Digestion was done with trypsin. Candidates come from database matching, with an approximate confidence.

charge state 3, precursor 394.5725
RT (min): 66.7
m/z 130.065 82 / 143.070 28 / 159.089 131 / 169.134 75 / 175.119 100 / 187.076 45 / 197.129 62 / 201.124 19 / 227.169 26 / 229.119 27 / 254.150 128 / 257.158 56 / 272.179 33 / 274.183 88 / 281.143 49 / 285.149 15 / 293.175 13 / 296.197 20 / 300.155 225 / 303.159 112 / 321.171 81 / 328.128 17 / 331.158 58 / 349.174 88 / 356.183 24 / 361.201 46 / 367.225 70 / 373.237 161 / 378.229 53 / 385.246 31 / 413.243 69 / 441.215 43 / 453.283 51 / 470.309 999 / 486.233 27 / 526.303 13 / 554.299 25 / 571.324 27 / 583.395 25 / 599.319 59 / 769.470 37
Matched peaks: 470.309 (y4) | 300.155 (b3) | 159.089 (Imm-W) | 175.119 (y1) | 274.183 (y2) | 169.134 (int(PV-CO)) | 413.243 (b4) | 197.129 (int(PV)) | 599.319 (b5) | 257.158 (y2-NH3) | 453.283 (y4-NH3) | 769.470 (y6) | 385.246 (y6++) | 229.119 (int(DL)) | 571.324 (a5) | 583.395 (y5) | 296.197 (int(PVV)) | 201.124 (int(DL-CO))
Hits:
1. ADLLWIPVVR - very high
Elemental formula: C57H92N14O13
Mass error: -1.0 ppm
Share of listed intensity explained: 63%